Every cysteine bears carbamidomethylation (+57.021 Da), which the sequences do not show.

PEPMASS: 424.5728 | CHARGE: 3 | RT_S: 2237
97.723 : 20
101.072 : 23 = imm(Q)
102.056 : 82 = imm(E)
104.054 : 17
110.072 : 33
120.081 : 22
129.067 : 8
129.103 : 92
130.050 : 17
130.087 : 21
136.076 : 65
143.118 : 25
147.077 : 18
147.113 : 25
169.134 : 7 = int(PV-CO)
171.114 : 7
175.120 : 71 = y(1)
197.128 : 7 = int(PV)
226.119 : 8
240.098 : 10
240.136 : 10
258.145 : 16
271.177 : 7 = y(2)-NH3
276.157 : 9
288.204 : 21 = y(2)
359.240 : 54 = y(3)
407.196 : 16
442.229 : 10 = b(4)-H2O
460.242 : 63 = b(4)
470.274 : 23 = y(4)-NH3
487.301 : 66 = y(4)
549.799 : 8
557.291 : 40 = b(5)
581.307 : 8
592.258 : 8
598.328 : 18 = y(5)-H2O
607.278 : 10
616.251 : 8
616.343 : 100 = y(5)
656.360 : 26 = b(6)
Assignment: KTTEPVEQAIR
Match confidence: 0.99
Chemical formula: C54H94N16O19; Calculated mass: 1270.6881 Da; Neutral mass: 1270.697 Da; Residues the ladder does not order: K1-E4

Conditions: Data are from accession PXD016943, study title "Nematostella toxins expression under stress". Taxon: Nematostella vectensis. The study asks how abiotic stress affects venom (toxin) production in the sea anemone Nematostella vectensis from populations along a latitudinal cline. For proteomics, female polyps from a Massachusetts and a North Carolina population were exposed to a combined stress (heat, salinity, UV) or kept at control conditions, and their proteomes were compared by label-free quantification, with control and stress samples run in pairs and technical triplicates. Enzyme used for proteolysis: trypsin. Acquisition: HCD on Q Exactive.